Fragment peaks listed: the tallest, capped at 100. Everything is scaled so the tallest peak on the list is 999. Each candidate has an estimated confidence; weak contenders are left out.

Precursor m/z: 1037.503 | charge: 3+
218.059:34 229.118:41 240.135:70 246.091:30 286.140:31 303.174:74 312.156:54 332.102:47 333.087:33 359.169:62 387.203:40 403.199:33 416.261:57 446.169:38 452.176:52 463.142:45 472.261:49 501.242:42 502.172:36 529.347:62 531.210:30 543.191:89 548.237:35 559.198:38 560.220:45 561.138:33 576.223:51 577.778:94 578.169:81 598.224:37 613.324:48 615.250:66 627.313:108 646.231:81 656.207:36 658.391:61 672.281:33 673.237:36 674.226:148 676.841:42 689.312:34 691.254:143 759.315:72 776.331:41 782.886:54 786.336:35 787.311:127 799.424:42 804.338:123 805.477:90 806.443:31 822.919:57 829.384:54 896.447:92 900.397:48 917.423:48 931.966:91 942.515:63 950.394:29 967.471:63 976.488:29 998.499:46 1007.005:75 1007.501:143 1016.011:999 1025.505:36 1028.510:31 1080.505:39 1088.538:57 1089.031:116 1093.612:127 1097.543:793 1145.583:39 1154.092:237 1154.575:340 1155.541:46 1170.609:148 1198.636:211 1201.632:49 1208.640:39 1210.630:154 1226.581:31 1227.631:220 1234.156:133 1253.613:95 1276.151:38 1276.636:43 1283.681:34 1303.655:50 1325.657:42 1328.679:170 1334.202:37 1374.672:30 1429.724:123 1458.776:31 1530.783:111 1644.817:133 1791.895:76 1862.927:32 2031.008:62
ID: LDGC(cam)NMLIYPAAFNTTTGPMHFELLQR (0.99)
Molecular formula: C138H212N36O40S3
Backbone bonds with an ion: 21 of 26
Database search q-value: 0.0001
Measured neutral mass: 3109.487 Da
Residues the ladder does not order: L1-D2, P10-A11, P19-M20, H21-F22, Q26-R27
Peak identities: 303.174 = y2, 416.261 = y3, 529.347 = y4, 658.391 = y5, 942.515 = y7, 1170.609 = y9, 1227.631 = y10, 1328.679 = y11, 1429.724 = y12, 1530.783 = y13, 1644.817 = y14, 822.919 = y14²⁺, 1791.895 = y15, 896.447 = y15²⁺, 1862.927 = y16, 931.966 = y16²⁺, 2031.008 = y18, 1016.011 = y18²⁺, 1097.543 = y19²⁺, 1154.092 = y20²⁺, 1210.630 = y21²⁺, 1276.151 = y22²⁺, 229.118 = b2, 286.140 = b3, 446.169 = b4, 560.220 = b5, 691.254 = b6, 804.338 = b7, 917.423 = b8, 1007.005 = y18-H2O²⁺, 1007.501 = y18-NH3²⁺, 1088.538 = y19-H2O²⁺, 1089.031 = y19-NH3²⁺, 1145.583 = y20-NH3²⁺, 1201.632 = y21-H2O²⁺, 543.191 = b5-NH3, 673.237 = b6-H2O, 674.226 = b6-NH3, 786.336 = b7-H2O, 787.311 = b7-NH3, 900.397 = b8-NH3, 218.059 = int. GC(cam), 240.135 = int. PAA, 246.091 = int. NM, 332.102 = int. GC(cam)N, 333.087 = int. DGC(cam), 387.203 = int. PAAF, 403.199 = int. YPAA, 463.142 = int. GC(cam)NM, 472.261 = int. NMLI

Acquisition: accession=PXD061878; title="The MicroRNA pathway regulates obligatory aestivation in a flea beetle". Sampled organism(s): Psylliodes chrysocephalus. Experimental condition: material: whole body, adult females (pool of 4). The digestion used trypsin. Instrument and fragmentation method: Q Exactive, HCD.